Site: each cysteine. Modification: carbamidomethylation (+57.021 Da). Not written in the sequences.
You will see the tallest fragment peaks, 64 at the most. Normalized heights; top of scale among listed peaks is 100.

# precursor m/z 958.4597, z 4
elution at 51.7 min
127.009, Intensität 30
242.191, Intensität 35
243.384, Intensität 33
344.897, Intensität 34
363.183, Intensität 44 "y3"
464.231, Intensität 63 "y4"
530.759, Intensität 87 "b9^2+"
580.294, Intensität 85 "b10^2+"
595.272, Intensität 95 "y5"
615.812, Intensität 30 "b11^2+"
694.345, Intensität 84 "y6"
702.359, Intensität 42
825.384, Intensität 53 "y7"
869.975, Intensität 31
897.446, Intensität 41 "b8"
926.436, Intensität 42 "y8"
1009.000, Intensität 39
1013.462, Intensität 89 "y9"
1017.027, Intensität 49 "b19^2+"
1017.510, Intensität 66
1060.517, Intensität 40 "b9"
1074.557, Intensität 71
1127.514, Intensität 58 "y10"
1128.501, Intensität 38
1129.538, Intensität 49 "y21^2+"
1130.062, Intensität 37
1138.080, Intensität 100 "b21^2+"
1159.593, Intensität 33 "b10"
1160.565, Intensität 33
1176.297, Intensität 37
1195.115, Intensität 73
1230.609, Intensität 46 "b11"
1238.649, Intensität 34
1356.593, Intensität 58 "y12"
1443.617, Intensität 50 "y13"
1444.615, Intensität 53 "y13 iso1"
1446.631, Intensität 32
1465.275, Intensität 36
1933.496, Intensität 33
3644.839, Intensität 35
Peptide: HRLNSTGMYVANTKPGGFTIEISNN(deam)NSTMVMTGMR - tentative; HRLNSTGMYVANTKPGGFTIEISN(deam)NNSTMVMTGMR - speculative; HRLNSTGMYVANTKPGGFTIEISNNN(deam)STMVMTGMR - speculative
Localization is not certain.

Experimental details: Proteolysis was carried out with trypsin. Which instrument and fragmentation? Orbitrap Exploris 480 and HCD.